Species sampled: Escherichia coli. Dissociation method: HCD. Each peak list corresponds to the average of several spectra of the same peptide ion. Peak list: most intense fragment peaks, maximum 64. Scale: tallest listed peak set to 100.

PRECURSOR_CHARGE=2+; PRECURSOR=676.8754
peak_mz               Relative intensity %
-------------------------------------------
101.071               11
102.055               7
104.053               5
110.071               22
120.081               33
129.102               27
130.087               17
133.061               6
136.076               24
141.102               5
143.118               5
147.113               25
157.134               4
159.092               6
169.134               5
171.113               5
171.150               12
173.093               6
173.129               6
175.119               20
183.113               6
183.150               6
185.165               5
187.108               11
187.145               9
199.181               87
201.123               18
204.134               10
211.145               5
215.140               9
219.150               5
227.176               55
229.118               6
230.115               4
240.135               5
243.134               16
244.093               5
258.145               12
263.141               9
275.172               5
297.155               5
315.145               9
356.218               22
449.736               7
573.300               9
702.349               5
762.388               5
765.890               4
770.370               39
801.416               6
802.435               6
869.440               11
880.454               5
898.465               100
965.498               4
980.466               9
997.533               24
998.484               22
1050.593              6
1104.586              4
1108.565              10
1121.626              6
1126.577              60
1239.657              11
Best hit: LIEVPVEYIAGK plus a sodium ion in place of a proton (+21.982 Da), site not determined - 99%
Source protein: DNA-directed RNA polymerase subunit beta (rpoB, P0A8V2)
Location: 284-295
Organism: Escherichia coli
Fragment assignments: {"898.47": "y8", "199.18": "a2", "1126.58": "y10", "227.18": "b2", "129.10": "y1-H2O", "147.11": "y1", "997.53": "y9", "136.08": "imm Y", "356.22": "b3", "201.12": "int. EV-CO", "130.09": "y1-NH3", "243.13": "int. IE", "258.15": "y3-NH3", "187.11": "y2-NH3", "1239.66": "y11", "204.13": "y2", "1108.57": "y10-H2O", "215.14": "int. IE-CO", "102.06": "imm E", "449.74": "y8^2", "801.42": "y7", "802.44": "b7", "229.12": "int. EV", "275.17": "y3", "880.45": "y8-H2O", "702.35": "y6", "965.50": "b8"}